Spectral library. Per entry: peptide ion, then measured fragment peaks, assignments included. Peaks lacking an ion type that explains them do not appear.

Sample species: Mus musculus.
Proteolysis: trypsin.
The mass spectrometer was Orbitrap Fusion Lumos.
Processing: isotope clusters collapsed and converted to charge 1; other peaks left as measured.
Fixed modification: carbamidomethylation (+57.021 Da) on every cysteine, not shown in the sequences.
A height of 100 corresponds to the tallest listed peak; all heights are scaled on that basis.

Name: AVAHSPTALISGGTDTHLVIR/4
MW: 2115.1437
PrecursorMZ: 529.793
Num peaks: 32
173.13 13 internal IS-CO
175.12 11 y1
199.18 14 internal LI-CO
201.12 12 internal IS
202.08 4 internal SGG
227.18 7 internal LI
251.15 5 internal HL
286.14 4 internal SPT
288.20 9 y2
319.21 6 y5²⁺
379.21 6 b4
387.27 16 y3
466.24 21 b5
500.36 23 y4
634.85 5 y12²⁺
637.42 26 y5
646.33 7 b7-H2O
664.34 10 b7
717.37 14 b8-H2O
735.38 53 b8
738.46 27 y6
820.46 6 a9
830.45 10 b9-H2O
848.46 51 b9
853.49 24 y7
954.54 17 y8
993.55 7 y9-H2O
1011.56 21 y9
1050.57 11 y10-H2O
1068.58 46 y10
1137.60 19 y11-H2O
1155.61 100 y11
Est. probability: 0.99